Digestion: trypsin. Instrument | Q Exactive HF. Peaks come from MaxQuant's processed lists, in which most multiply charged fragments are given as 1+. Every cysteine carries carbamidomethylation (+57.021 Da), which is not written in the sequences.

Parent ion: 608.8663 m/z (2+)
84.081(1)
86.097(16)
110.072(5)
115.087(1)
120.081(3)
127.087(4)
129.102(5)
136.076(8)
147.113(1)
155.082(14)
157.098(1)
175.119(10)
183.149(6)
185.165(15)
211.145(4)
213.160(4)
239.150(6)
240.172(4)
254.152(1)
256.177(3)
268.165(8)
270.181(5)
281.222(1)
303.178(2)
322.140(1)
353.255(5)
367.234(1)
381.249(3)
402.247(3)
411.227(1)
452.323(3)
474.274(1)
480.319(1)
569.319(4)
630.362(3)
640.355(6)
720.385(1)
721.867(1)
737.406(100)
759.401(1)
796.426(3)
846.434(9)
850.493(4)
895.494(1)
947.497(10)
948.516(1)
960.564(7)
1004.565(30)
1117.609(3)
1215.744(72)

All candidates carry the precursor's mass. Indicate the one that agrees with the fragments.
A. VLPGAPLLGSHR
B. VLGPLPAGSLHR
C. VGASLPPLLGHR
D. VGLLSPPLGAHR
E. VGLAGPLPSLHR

Candidate B: VLGPLPAGSLHR. Series b and y, matched ions: 6 for A, 11 for B, 2 for C, 4 for D and 4 for E.

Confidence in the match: highly likely, 90%
Matched peaks:
175.119 y1
569.319 y5
640.355 y6
737.406 y7
850.493 y8
474.274 y9^2+
1004.565 y10
213.160 b2
270.181 b3
367.234 b4
480.319 b5
720.385 y7-17
185.165 a2
452.323 a5
127.087 int(GP-28)
155.082 int(GP)
183.149 int(PL-28)
211.145 int(PL)
268.165 int(LGP)
381.249 int(LGPL)
86.097 immonium L/I
110.072 immonium H